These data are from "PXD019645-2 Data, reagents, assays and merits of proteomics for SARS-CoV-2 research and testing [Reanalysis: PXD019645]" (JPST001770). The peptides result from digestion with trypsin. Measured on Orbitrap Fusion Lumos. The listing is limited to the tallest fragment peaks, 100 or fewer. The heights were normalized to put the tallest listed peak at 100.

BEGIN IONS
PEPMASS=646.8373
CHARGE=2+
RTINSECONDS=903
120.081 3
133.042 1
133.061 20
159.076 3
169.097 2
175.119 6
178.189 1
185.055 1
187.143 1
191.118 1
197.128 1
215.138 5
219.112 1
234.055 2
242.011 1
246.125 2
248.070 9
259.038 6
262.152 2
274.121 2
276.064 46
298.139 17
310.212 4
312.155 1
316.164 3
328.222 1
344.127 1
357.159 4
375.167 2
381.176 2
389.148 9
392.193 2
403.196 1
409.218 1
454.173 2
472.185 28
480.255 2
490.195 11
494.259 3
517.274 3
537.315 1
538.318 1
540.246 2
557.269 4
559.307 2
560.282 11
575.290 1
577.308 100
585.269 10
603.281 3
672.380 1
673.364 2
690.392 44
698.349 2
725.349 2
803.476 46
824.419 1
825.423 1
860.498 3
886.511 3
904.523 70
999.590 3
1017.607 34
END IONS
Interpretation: DC(cam)LTLIPAFSR (confidence 99%)
Formula: C57H93N15O17S
Mass error: +0.5 ppm
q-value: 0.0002
Stretches of unproven order: D1-C2
Peak annotations: 175.119 (y1); 262.152 (y2); 409.218 (y3); 480.255 (y4); 577.308 (y5); 690.392 (y6); 803.476 (y7); 904.523 (y8); 1017.607 (y9); 276.064 (b2); 389.148 (b3); 490.195 (b4); 603.281 (b5); 392.193 (y3-NH3); 560.282 (y5-NH3); 672.380 (y6-H2O); 673.364 (y6-NH3); 886.511 (y8-H2O); 999.590 (y9-H2O); 472.185 (b4-H2O); 585.269 (b5-H2O); 698.349 (b6-H2O); 248.070 (a2); 169.097 (internal PA); 187.143 (internal LT-CO); 191.118 (internal AF-CO); 197.128 (internal LT-H2O); 215.138 (internal LT); 219.112 (internal AF); 246.125 (internal C(cam)L-CO); 274.121 (internal C(cam)L); 310.212 (internal LTL-H2O); 316.164 (internal PAF); 328.222 (internal LTL); 357.159 (internal C(cam)LT-H2O); 375.167 (internal C(cam)LT); 403.196 (internal PAFS); 120.081 (imm F); 133.042 (imm C(cam))